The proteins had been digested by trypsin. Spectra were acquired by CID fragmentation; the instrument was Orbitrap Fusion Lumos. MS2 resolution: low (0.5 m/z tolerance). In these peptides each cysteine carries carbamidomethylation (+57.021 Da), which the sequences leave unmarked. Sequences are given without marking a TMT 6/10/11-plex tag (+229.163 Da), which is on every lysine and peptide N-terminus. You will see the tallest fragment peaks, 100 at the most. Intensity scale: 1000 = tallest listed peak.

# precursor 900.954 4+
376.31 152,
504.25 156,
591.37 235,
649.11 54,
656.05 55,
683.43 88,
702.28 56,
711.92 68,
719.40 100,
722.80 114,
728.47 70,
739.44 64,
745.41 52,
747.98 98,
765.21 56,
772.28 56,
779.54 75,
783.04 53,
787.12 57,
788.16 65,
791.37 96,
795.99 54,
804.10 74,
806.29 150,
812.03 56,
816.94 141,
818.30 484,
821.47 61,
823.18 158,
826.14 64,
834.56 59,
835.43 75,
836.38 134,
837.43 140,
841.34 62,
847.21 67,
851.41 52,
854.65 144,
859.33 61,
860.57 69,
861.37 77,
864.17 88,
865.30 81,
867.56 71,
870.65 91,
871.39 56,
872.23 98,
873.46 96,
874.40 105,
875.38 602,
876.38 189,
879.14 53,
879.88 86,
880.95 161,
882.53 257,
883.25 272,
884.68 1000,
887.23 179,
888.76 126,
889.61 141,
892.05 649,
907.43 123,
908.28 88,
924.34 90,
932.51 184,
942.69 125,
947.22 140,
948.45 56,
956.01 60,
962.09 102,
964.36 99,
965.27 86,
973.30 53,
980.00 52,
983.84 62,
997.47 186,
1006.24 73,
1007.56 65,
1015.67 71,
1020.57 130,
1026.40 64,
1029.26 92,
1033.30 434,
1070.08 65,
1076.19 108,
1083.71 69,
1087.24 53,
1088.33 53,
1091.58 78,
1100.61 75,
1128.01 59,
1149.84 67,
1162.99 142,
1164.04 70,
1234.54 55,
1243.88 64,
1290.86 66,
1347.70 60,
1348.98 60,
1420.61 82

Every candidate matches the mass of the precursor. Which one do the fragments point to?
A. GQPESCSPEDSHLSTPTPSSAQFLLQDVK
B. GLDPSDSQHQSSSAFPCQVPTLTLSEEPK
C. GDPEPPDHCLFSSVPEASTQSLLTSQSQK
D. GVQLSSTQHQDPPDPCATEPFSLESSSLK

GDPEPPDHCLFSSVPEASTQSLLTSQSQK, listed as C. The counts of b and y ions that match are 9 for A, 6 for B, 22 for C and 3 for D.

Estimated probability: 99%
Assignments: y1 (376.31); y2 (504.25); y3 (591.37); y4 (719.40); b11++ (747.98); b12++ (791.37); y5 (806.29); b14-H2O++ (875.38); b14++ (884.68); y6 (907.43); y6 13C (908.28); b16++ (997.47); y7 (1020.57); b17++ (1033.30)